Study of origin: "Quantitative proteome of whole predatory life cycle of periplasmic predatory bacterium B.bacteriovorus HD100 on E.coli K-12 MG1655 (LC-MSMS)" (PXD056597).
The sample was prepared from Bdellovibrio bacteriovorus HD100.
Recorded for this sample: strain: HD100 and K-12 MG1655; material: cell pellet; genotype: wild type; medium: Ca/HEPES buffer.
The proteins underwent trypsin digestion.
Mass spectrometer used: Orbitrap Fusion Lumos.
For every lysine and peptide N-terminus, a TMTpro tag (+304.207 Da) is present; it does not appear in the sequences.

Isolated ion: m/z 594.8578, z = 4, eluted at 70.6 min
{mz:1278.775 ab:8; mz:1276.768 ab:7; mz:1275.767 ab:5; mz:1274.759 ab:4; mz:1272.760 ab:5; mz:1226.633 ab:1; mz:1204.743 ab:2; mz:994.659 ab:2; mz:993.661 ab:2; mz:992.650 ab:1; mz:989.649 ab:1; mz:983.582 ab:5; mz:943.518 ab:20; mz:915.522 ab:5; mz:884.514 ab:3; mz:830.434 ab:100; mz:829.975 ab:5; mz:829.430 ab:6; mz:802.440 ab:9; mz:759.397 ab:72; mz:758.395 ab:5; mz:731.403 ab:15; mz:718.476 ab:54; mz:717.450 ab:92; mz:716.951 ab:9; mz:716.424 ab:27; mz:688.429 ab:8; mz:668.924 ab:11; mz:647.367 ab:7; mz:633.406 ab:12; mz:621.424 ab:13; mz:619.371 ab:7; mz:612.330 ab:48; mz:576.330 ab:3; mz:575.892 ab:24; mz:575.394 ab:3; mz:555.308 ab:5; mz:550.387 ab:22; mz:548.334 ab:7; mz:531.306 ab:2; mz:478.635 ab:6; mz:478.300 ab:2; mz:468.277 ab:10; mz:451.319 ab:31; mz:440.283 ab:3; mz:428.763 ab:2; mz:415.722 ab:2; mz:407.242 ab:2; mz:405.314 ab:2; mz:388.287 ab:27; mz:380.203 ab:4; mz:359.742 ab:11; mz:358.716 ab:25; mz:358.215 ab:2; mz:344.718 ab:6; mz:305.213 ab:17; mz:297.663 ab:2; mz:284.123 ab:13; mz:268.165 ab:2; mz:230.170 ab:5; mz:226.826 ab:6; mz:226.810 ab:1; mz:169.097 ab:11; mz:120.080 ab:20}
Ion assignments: y1+ (451.319), y2+ (550.387), y3+ (621.424), y4+ (718.476), y4++ (359.742), y5++ (575.892), y6++ (633.406), y7++ (668.924), y8++ (717.450), y8+++ (478.635), b1+ (468.277), b2+ (555.308), b3+ (612.330), b4+ (759.397), b5+ (830.434), b6+ (943.518), b9+ (1226.633), b10++ (829.975), a1+ (440.283), a4+ (731.403), a5+ (802.440), a6+ (915.522), int PA (169.097), int PAV (268.165), int PAD (284.123), int DK (548.334), int ADK (619.371), int PADK (716.424), int PADKPA (884.514), immonium F (120.080), intact tag (305.213)
Matches:
* YSGFALPADKPAVK, probability 99%
Formula: C93[13C]21H181N19[15N]6O28
Bonds covered: 13 of 13
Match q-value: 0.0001
Protein: Electron transfer flavoprotein subunit beta (etfB, Q6MRQ2)
Organism: Bdellovibrio bacteriovorus
Precursor neutral mass: 2375.402 Da